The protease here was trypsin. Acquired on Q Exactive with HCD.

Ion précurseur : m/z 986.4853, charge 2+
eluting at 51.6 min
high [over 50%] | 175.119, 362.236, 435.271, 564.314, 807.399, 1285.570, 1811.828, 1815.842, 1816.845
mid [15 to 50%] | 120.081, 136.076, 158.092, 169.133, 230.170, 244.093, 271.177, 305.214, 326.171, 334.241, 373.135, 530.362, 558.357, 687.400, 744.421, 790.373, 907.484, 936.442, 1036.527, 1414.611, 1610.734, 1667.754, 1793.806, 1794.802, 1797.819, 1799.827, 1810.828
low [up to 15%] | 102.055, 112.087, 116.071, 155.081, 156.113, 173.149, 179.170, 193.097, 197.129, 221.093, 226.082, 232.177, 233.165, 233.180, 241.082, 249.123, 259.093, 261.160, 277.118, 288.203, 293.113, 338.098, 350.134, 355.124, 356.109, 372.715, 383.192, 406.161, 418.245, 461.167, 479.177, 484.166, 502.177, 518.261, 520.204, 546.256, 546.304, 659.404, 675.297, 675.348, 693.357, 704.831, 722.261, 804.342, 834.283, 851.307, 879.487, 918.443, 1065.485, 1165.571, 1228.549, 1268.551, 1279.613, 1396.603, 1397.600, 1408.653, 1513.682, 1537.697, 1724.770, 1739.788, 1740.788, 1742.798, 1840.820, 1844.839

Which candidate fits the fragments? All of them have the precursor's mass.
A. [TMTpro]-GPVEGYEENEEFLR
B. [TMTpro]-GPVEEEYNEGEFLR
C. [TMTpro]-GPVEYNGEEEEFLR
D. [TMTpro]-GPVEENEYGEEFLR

A. Number of matched b and y ions: 23 for A, 14 for B, 16 for C and 16 for D.

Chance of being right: 99%
Fragment annotation:
175.119 y1
362.236 b1
1285.570 y10
807.399 y6
564.314 y4
435.271 y3
936.442 y7
687.400 b4
558.357 b3
530.362 a3
169.133 PV-CO internal
744.421 b5
1610.734 y13
305.214 whole tag
136.076 Y immonium
1414.611 y11
790.373 y6-NH3
907.484 b6
120.081 F immonium
334.241 a1
373.135 EEN internal
1036.527 b7
158.092 y1-NH3
271.177 y2-NH3
244.093 EN internal
326.171 PVE internal
1667.754 b12-NH3
233.165 FL-CO internal
1165.571 b8
112.087 R-NH3 immonium
355.124 EEN-H2O internal
288.203 y2
197.129 PV internal
1065.485 y8
418.245 y3-NH3
259.093 EE internal
693.357 y5
1228.549 y9
102.055 E immonium
383.192 PVEG internal
879.487 a6
1397.600 y11-H2O isotope
1396.603 y11-H2O
261.160 FL internal
226.082 EN-H2O internal
293.113 YE internal
277.118 EF internal
241.082 EE-H2O internal
659.404 a4
479.177 EGYE internal
1513.682 y12
1279.613 b9
502.177 EENE internal
350.134 EGY internal
1408.653 b10
193.097 GY-CO internal
1537.697 b11
1268.551 y10-NH3
221.093 GY internal
520.204 NEEF internal
546.304 y4-H2O
406.161 EEF internal
675.297 PVEGYE internal
546.256 PVEGY internal
675.348 y5-H2O
249.123 EF-CO internal